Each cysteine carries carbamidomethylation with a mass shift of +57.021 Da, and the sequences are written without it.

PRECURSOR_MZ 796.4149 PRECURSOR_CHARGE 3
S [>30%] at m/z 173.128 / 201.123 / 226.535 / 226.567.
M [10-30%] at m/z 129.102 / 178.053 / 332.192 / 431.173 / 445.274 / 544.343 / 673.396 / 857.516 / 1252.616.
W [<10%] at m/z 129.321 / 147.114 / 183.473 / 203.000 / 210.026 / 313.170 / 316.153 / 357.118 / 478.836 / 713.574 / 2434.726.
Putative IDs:
* SIDDINAKLEENTSAIEVLNAK, fairly high, 90%
PTMs: none; Precursor mass error: +0.1 ppm; Explained intensity: 48%; Bonds covered: 9 of 21; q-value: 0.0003; Observed mass: 2386.223 Da; Stretches of unproven order: S1-I2, I5-S14, A15-I16, N20-A21
Assigned peaks:
| m/z | ion |
|---|---|
| 173.128 | a(2) |
| 201.123 | b(2) |
| 129.102 | y(1)-H2O |
| 857.516 | y(8) |
| 445.274 | y(4) |
| 673.396 | y(6) |
| 332.192 | y(3) |
| 431.173 | b(4) |
| 544.343 | y(5) |
| 316.153 | b(3) |
| 147.114 | y(1) |

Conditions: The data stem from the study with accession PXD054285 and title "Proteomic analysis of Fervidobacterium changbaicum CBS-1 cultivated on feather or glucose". The origin of the sample is Fervidobacterium changbaicum. Experimental condition: strain: CBS-1; genome: CP026721. The digesting enzyme was trypsin. What were the spectra measured on? Orbitrap Exploris 480.